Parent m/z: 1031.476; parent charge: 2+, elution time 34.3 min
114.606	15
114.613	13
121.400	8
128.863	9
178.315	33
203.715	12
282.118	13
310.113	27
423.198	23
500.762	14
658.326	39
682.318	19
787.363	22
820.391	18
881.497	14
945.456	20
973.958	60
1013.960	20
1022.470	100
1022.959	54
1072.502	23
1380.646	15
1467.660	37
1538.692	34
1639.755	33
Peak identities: a3 = 282.118; b3 = 310.113; b4 = 423.198; y7 = 658.326; b7 = 682.318; y8 = 787.363; y16(2+) = 820.391; y18(2+) = 945.456; y19(2+) = 973.958; precursor-H2O(2+) = 1022.470; precursor-NH3(2+) = 1022.959; y10 = 1072.502; y13 = 1380.646; y14 = 1467.660; y15 = 1538.692; y16 = 1639.755
Leading candidate: DGHLTASGHNWVEGQGSGPR
Certainty: 99%
Monoisotopic mass: 2060.9413 Da | Backbone bonds with an ion: 10 of 19 | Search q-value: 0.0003 | Observed mass: 2060.937 Da

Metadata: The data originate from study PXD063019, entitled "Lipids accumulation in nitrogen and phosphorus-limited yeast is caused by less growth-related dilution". Species in the dataset: Yarrowia lipolytica and Rhodotorula toruloides. Sample conditions: strain: IFO0880; material: cells; method: label-free data-dependent acquisition, Orbitrap Fusion Lumos. The proteins were cleaved with trypsin. Fragmentation used: HCD.